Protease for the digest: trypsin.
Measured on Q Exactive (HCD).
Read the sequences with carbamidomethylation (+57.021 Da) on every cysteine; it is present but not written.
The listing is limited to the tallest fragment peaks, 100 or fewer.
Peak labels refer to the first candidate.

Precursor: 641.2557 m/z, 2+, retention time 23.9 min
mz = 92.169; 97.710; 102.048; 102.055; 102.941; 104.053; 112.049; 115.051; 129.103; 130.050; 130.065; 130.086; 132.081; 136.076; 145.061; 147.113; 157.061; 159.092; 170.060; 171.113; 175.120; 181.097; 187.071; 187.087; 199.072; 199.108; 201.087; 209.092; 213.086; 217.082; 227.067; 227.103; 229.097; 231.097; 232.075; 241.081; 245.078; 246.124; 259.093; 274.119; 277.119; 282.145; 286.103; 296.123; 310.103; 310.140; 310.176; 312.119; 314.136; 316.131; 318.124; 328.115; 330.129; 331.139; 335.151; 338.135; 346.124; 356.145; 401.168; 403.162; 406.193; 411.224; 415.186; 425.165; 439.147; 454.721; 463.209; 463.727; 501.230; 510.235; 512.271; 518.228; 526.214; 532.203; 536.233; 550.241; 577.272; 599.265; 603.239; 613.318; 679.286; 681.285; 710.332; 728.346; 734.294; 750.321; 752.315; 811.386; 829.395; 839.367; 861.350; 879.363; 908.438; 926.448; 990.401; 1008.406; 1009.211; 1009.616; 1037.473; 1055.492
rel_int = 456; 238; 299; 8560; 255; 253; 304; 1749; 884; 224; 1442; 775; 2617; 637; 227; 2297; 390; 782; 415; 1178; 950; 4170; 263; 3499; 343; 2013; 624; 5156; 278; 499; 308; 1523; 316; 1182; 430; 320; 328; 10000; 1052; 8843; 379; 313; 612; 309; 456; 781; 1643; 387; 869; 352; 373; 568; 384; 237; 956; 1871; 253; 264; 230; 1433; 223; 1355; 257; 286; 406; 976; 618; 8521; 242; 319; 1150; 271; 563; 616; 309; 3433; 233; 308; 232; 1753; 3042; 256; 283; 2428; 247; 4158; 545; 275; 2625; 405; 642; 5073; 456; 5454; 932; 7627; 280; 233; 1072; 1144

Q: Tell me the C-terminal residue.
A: R = arginine.

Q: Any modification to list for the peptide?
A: Nope.

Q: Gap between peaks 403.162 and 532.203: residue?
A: Gap 129.041: glutamate (E), residue mass 129.043.

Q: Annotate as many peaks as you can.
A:
175.120	y1
335.151	y2
463.209	y3
550.241	y4
679.286	y5
750.321	y6
879.363	y7
1008.406	y8
274.119	b2
403.162	b3
532.203	b4
603.239	b5
318.124	y2-NH3
331.139	y5-H2O++
861.350	y7-H2O
990.401	y8-H2O
246.124	a2
312.119	int(EEA-H2O)
330.129	int(EEA)
102.055	imm E
159.092	imm W

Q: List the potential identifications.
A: SWEEAESQCR
Est. probability: 90%
Likely co-fragmented peptide: EPEPTDTTTYK, 2+, precursor 641.30. Ions: y1 147.113, b2 227.103, y2 310.176, b3 356.145, y3 411.224, y4 512.271, y5 613.318, y6 728.346, y7 829.395, y8 926.448, y9 1055.492